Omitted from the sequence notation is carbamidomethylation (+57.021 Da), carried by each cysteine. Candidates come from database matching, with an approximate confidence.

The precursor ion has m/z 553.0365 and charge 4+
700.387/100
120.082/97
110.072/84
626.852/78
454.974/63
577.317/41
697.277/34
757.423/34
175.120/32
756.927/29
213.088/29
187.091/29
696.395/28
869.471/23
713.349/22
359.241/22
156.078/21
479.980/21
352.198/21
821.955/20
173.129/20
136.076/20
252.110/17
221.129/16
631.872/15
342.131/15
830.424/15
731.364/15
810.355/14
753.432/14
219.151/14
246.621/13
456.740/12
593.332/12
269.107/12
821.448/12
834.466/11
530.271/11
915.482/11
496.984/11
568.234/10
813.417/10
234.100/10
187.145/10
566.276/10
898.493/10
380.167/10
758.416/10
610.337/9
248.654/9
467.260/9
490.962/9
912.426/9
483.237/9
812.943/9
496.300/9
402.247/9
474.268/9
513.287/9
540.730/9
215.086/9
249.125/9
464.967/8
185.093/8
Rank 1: GGHQGMELFVQRPEFHALR (0.99)
PTMs: none; Cleavages seen: 12 of 18; Protein match: Aminoacylase-1 (ACY1, Q03154); Observed mass: 2208.117 Da
What each peak is: [(175.120, "y1 +R"), (359.241, "y3 +AL"), (496.300, "y4 +H"), (248.654, "y4 2+"), (869.471, "y7 +PEF"), (513.287, "y8 2+ +R"), (577.317, "y9 2+ +Q"), (626.852, "y10 2+ +V"), (700.387, "y11 2+ +F"), (467.260, "y11 3+"), (756.927, "y12 2+ +L"), (821.448, "y13 2+ +E"), (915.482, "y15 2+ +GM"), (252.110, "b3 +GGH"), (380.167, "b4 +Q"), (568.234, "b6 +GM"), (697.277, "b7 +E"), (810.355, "b8 +L"), (812.943, "y13-NH3 2+"), (234.100, "b3-H2O"), (530.271, "int. RPEF"), (110.072, "Imm-H"), (120.082, "Imm-F"), (757.423, "y12 2+ iso1"), (821.955, "y13 2+ iso1")]

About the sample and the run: Source organism: Homo sapiens. Fragmentation was done with HCD.